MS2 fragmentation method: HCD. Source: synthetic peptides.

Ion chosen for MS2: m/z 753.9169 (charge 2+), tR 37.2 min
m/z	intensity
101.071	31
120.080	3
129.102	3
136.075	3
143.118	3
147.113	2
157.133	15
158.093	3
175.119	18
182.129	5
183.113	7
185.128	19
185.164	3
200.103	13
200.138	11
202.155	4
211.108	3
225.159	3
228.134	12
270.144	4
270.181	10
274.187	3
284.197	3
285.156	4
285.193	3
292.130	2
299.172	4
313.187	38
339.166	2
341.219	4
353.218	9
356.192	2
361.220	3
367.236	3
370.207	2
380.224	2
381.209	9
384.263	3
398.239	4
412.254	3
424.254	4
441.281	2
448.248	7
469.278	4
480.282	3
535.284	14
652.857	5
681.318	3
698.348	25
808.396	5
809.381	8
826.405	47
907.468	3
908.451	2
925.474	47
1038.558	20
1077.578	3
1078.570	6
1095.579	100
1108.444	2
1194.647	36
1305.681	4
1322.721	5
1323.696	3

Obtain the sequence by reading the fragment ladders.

The precursor at m/z 753.9169, charge 2+, has a neutral mass of 1505.819 Da.

The y ions, taken from the C-terminus, build up from water plus a proton (19.018):
y1 175.119: +156.101 = R
y2 274.187: +99.068 = V
y3 361.220: +87.033 = S
y4 448.248: +87.028 = S
y5 535.284: +87.036 = S
y6 698.348: +163.064 = Y
y7 826.405: +128.057 = Q
y8 925.474: +99.069 = V
y9 1038.558: +113.084 = L/I
y10 1095.579: +57.021 = G
y11 1194.647: +99.068 = V
From the last y ion up to MH+: 312.18 = an open gap

b series read N-terminus first; origin at a proton (1.007):
b2 185.128: +184.121 = tentatively A + L/I, order unknown
b3 313.187: +128.059 = Q
b4 412.254: +99.067 = V
b5 469.278: +57.024 = G

What the steps support is (184.121 Da)QVGLVQYSSSVR; they leave the rest open. Any L could be I.

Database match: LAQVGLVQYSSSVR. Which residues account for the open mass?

184.121: LA, 184.121 by calculation
The whole peptide comes to 1505.820 Da, against 1505.819 measured.

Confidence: almost certain
Peak annotations: 175.12 y1 | 274.19 y2 | 361.22 y3 | 448.25 y4 | 535.28 y5 | 698.35 y6 | 826.41 y7 | 925.47 y8 | 1038.56 y9 | 1095.58 y10 | 1194.65 y11 | 185.13 b2 | 313.19 b3 | 412.25 b4 | 469.28 b5 | 158.09 y1-17 | 681.32 y6-17 | 808.40 y7-18 | 809.38 y7-17 | 907.47 y8-18 | 908.45 y8-17 | 1077.58 y10-18 | 1305.68 y12-17 | 652.86 y12-18^2+ | 157.13 a2 | 285.19 a3 | 384.26 a4 | 441.28 a5 | 200.10 internal-AQ | 200.14 internal-QV-28 | 228.13 internal-QV | 270.18 internal-VGL | 285.16 internal-QVG | 292.13 internal-QY | 299.17 internal-AQV | 341.22 internal-LVQ | 356.19 internal-AQVG | 398.24 internal-QVGL | 101.07 Q immonium | 136.08 Y immonium